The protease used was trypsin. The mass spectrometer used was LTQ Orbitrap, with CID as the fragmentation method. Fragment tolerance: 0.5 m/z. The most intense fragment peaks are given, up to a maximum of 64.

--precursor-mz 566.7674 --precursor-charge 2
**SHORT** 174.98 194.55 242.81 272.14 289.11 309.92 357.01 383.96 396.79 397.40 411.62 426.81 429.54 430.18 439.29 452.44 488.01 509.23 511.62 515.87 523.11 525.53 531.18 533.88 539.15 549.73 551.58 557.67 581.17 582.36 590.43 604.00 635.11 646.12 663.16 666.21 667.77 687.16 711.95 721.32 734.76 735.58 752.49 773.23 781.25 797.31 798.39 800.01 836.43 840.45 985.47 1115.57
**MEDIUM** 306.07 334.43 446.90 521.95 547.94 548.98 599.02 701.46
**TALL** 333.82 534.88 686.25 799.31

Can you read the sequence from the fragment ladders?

The precursor appears at m/z 566.7674 with charge 2+; its neutral mass is 1131.520 Da.

y series read C-terminus first; origin at water plus a proton (19.018):
y1 174.98: +155.96 = R
y2 289.11: +114.13 = N
y3 452.44: +163.33 = Y
y4 599.02: +146.58 = F
y5 686.25: +87.23 = S
y6 799.31: +113.06 = L/I
y7 985.47: +186.16 = W
Whole peptide (MH+) minus the last y ion: 147.06 = a mass that would fit F, or M(+15.99)

b series, read from the N-terminus, starting from a proton (1.007):
b2 333.82: +332.81 = a gap (could be F + W, or M(+15.99) + W, in either order)
b3 446.90: +113.08 = L/I

From these steps alone: <gap 147.06>WLSFYNR. Mass does not tell L from I, so L stands for either.

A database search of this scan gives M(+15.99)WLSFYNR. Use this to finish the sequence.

147.06: M(+15.99), 147.035 by calculation
The peptide's calculated mass is 1131.517 Da.

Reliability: high
Ions assigned: y5 (686.25) | b2 (333.82) | y6 (799.31) | b3 (446.90) | y4 (599.02) | a2 (306.07) | y3 (452.44) | y7 (985.47) | b5-H2O (663.16) | y1 (174.98) | y2 (289.11) | y5 isotope (687.16) | y2-NH3 (272.14) | y6-H2O (781.25)